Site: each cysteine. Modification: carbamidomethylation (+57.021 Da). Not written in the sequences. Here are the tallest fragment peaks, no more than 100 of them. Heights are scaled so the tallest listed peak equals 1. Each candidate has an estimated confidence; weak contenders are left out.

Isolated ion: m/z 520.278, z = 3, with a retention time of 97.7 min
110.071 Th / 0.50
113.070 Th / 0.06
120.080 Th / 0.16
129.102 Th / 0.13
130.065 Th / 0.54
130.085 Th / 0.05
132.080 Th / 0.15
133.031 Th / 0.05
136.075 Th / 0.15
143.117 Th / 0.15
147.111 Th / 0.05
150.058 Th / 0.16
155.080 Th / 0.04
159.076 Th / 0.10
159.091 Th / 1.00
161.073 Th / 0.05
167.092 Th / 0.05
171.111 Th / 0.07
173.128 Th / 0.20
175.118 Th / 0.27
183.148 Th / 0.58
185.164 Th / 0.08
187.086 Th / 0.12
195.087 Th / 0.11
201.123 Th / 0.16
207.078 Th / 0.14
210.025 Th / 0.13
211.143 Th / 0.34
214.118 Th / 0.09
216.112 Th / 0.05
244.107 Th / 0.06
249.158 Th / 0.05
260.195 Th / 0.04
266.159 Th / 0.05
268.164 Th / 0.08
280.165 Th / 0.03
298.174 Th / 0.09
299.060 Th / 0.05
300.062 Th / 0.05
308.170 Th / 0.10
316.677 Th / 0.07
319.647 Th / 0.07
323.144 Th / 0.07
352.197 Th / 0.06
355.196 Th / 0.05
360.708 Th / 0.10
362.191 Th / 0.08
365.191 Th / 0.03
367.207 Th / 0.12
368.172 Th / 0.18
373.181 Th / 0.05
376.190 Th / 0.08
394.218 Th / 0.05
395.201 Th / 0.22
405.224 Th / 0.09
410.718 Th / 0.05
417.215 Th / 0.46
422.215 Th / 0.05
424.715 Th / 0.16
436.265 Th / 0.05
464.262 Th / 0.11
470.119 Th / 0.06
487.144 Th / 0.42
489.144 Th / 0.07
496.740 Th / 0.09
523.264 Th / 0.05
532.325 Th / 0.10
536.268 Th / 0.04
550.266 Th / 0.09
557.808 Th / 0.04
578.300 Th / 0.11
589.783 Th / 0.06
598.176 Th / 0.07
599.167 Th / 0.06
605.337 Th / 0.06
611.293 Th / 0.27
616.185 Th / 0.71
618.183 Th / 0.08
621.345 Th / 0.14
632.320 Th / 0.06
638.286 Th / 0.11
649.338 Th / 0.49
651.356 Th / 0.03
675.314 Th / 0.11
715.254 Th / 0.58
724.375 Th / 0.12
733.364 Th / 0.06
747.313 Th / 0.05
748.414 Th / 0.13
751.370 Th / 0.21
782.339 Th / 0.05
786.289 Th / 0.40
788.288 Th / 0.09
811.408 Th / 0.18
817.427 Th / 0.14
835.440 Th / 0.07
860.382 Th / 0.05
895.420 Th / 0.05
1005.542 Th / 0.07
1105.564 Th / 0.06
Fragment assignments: Imm-H = 110.071 | y1 = 150.058 | y2 = 207.078 | b2 = 214.118 | int PIG = 268.164 | int IHG = 308.170 | int HGGA = 323.144 | int NIH = 365.191 | int SLGH = 395.201 | int LGHP = 405.224 | y4 = 417.215 | int NIHG = 422.215 | a4 = 436.265 | b4 = 464.262 | b6 = 578.300 | y6 = 611.293 | a7 = 621.345 | b7 = 649.338 | y7 = 724.375 | y8 = 811.408 | b9-H2O = 817.427 | b9 = 835.440 | b11 = 1005.542
Interpretation: VNIHGGAVSLGHPIGM (0.99)
Modified residues: none; Formula: C68H111N21O19S; Calculated mass: 1557.8086 Da; Explained intensity: 26%; Cleavages seen: 11 of 15; Organism: Mus musculus; Observed mass: 1557.812 Da; Cleavage: one end was not made by the enzyme

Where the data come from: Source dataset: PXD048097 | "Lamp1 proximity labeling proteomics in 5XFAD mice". Taxon: Mus musculus. Sample conditions: treatment: proximity labeling with Lamp1 bait. The proteins underwent trypsin digestion. Acquisition details: instrument Q Exactive, fragmentation HCD.